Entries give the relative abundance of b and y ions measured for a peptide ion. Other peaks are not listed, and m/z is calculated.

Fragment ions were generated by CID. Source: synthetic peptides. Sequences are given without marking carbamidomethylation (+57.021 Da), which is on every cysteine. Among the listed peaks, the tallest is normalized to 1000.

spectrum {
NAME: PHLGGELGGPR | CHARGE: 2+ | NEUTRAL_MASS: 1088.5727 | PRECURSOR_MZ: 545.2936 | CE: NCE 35
175.119|20 <y1>
235.119|960 <b2>
272.172|40 <y2>
296.148|50 <b6^2>
329.193|30 <y3>
343.185|10 <y7^2>
348.203|140 <b3>
352.690|20 <b7^2>
371.696|60 <y8^2>
381.201|10 <b8^2>
386.215|50 <y4>
405.224|40 <b4>
409.711|70 <b9^2>
428.238|30 <y9^2>
458.238|50 <b10^2>
462.246|20 <b5>
496.767|460 <y10^2>
499.299|90 <y5>
591.289|50 <b6>
628.341|30 <y6>
685.363|90 <y7>
704.373|120 <b7>
742.384|730 <y8>
761.394|20 <b8>
818.416|60 <b9>
855.468|1000 <y9>
915.468|20 <b10>
992.527|30 <y10>
}

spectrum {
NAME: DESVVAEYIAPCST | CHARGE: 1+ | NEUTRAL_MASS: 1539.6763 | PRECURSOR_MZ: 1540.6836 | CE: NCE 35
464.181|50 <y4>
535.218|60 <y5>
601.283|10 <b6>
648.302|30 <y6>
730.325|30 <b7>
811.365|100 <y7>
893.389|120 <b8>
940.408|30 <y8>
1006.473|330 <b9>
1011.445|50 <y9>
1077.510|1000 <b10>
1110.514|30 <y10>
1174.563|20 <b11>
1334.593|40 <b12>
1421.625|130 <b13>
}

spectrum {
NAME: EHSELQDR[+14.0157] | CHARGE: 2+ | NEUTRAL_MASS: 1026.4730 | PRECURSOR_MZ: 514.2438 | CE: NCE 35
189.135|170 <y1>
267.109|270 <b2>
304.162|100 <y2>
354.141|40 <b3>
381.193|10 <y6^2>
420.180|40 <b7^2>
432.220|250 <y3>
449.723|170 <y7^2>
483.183|150 <b4>
545.304|180 <y4>
596.267|40 <b5>
674.347|200 <y5>
724.326|20 <b6>
761.379|1000 <y6>
839.353|100 <b7>
}

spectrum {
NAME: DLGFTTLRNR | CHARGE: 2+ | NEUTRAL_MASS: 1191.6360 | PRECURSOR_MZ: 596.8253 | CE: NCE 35
229.118|20 <b2>
286.140|20 <b3>
289.162|10 <y2>
433.208|10 <b4>
482.770|40 <y8^2>
509.769|10 <b9^2>
534.256|20 <b5>
539.312|1000 <y9^2>
760.442|10 <y6>
904.489|20 <b8>
1018.532|20 <b9>
}

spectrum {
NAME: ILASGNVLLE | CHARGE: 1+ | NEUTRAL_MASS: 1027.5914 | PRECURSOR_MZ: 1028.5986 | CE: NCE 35
473.297|10 <y4>
556.309|50 <b6>
587.340|10 <y5>
644.361|20 <y6>
655.377|290 <b7>
731.393|100 <y7>
768.461|570 <b8>
802.430|180 <y8>
881.545|1000 <b9>
915.515|60 <y9>
}

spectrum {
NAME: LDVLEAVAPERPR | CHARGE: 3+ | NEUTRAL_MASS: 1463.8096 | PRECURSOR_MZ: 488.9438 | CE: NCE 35
229.118|130 <b2>
328.187|190 <b3>
363.206|110 <y6^2>
412.741|230 <y7^2>
441.271|60 <b4>
448.259|180 <y8^2>
512.780|450 <y9^2>
569.322|390 <y10^2>
570.313|490 <b5>
618.857|1000 <y11^2>
641.350|20 <b6>
676.370|240 <y12^2>
740.419|20 <b7>
811.456|10 <b8>
}

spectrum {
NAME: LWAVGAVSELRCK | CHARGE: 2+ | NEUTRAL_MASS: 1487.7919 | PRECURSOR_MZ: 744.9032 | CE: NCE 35
300.171|210 <b2>
307.143|50 <y2>
371.208|270 <b3>
396.705|20 <y6^2>
446.239|30 <y7^2>
463.245|100 <y3>
470.276|60 <b4>
481.758|20 <y8^2>
510.269|100 <y9^2>
527.298|60 <b5>
559.803|230 <y10^2>
576.329|190 <y4>
595.322|600 <y11^2>
598.335|180 <b6>
671.850|30 <b12^2>
688.361|250 <y12^2>
697.403|110 <b7>
705.371|140 <y5>
784.435|20 <b8>
792.403|620 <y6>
891.472|430 <y7>
913.478|20 <b9>
962.509|220 <y8>
1019.530|1000 <y9>
1026.562|20 <b10>
1118.599|270 <y10>
1182.663|120 <b11>
1189.636|310 <y11>
1342.694|40 <b12>
}

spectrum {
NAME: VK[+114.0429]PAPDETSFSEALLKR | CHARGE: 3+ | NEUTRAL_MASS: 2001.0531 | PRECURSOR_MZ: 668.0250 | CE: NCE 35
342.214|50 <b2>
746.886|100 <y13^2>
782.404|10 <y14^2>
830.931|1000 <y15^2>
}

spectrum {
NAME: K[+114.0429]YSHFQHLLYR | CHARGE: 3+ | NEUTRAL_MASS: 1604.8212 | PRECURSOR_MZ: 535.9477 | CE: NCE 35
175.119|40 <y1>
226.137|30 <y3^2>
282.679|10 <y4^2>
315.653|20 <b4^2>
338.182|110 <y2>
351.208|260 <y5^2>
389.188|80 <b5^2>
406.208|270 <b2>
415.238|200 <y6^2>
451.266|500 <y3>
453.217|300 <b6^2>
488.772|230 <y7^2>
493.241|160 <b3>
521.746|680 <b7^2>
557.301|150 <y8^2>
564.350|630 <y4>
578.288|350 <b8^2>
600.817|1000 <y9^2>
630.299|150 <b4>
634.830|110 <b9^2>
682.349|370 <y10^2>
701.409|340 <y5>
716.362|70 <b10^2>
777.368|80 <b5>
829.468|100 <y6>
905.426|70 <b6>
976.536|40 <y7>
}

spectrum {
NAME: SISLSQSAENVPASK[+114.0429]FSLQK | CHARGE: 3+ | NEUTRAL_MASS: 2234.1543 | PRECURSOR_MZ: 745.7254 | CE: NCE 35
275.171|10 <y2>
288.155|80 <b3>
388.255|20 <y3>
401.239|30 <b4>
432.751|10 <y6^2>
475.287|50 <y4>
476.267|80 <y7^2>
488.271|50 <b5>
511.785|20 <y8^2>
560.311|920 <y9^2>
609.846|40 <y10^2>
616.330|50 <b6>
622.356|70 <y5>
666.867|80 <y11^2>
703.362|100 <b7>
731.388|120 <y12^2>
766.907|300 <y13^2>
774.399|20 <b8>
807.410|10 <b15^2>
810.423|430 <y14^2>
864.494|30 <y6>
874.452|220 <y15^2>
880.944|50 <b16^2>
903.442|30 <b9>
917.968|710 <y16^2>
924.460|10 <b17^2>
951.526|30 <y7>
974.510|230 <y17^2>
1017.485|1000 <b10>
1022.563|30 <y8>
1045.032|20 <b19^2>
1074.568|30 <y19^2>
1116.553|130 <b11>
1119.616|240 <y9>
1218.684|10 <y10>
}

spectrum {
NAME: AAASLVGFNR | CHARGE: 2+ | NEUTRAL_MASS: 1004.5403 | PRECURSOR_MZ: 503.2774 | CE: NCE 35
175.119|100 <y1>
214.119|40 <b3>
289.162|110 <y2>
296.664|20 <y5^2>
301.151|90 <b4>
353.206|90 <y6^2>
396.722|340 <y7^2>
414.235|470 <b5>
432.240|360 <y8^2>
436.230|300 <y3>
467.759|110 <y9^2>
493.252|1000 <y4>
513.303|280 <b6>
570.325|130 <b7>
592.320|1000 <y5>
705.404|180 <y6>
717.393|80 <b8>
792.436|160 <y7>
831.436|50 <b9>
863.473|110 <y8>
}

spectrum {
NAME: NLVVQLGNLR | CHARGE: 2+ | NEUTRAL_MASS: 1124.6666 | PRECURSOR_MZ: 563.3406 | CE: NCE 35
175.119|50 <y1>
228.134|133 <b2>
286.679|33 <y5^2>
288.203|167 <y2>
327.203|483 <b3>
350.709|33 <y6^2>
400.243|50 <y7^2>
402.246|183 <y3>
426.271|300 <b4>
449.777|167 <y8^2>
459.267|683 <y4>
506.319|667 <y9^2>
554.330|1000 <b5>
572.352|250 <y5>
667.414|333 <b6>
700.410|567 <y6>
724.435|183 <b7>
799.478|817 <y7>
838.478|117 <b8>
898.547|167 <y8>
951.562|117 <b9>
1011.631|33 <y9>
}

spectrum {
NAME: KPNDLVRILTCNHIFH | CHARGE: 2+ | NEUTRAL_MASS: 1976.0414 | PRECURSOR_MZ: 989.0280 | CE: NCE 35
303.145|30 <y2>
416.229|20 <y3>
455.225|50 <b4>
553.288|20 <y4>
568.309|10 <b5>
667.331|50 <y5>
712.888|20 <b12^2>
761.919|30 <y12^2>
781.417|170 <b13^2>
819.433|40 <y13^2>
823.478|160 <b7>
827.362|60 <y6>
837.959|590 <b14^2>
876.454|80 <y14^2>
911.493|1000 <b15^2>
924.981|120 <y15^2>
928.409|80 <y7>
936.562|60 <b8>
1041.493|20 <y8>
1049.647|120 <b9>
1150.694|30 <b10>
1154.578|30 <y9>
1310.679|40 <y10>
1409.747|10 <y11>
1424.768|50 <b12>
1522.831|130 <y12>
1561.827|70 <b13>
1637.858|20 <y13>
1674.911|120 <b14>
1821.979|60 <b15>
}

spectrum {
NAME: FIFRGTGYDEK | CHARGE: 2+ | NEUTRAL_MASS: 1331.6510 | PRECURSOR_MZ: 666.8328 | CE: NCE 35
261.160|20 <b2>
276.155|190 <y2>
391.182|40 <y3>
529.259|10 <b9^2>
536.757|70 <y9^2>
554.246|30 <y4>
564.329|50 <b4>
593.299|30 <y10^2>
611.267|30 <y5>
621.351|20 <b5>
722.398|30 <b6>
769.336|60 <y7>
779.420|40 <b7>
925.437|10 <y8>
942.483|100 <b8>
1057.510|1000 <b9>
1072.506|70 <y9>
1186.553|200 <b10>
}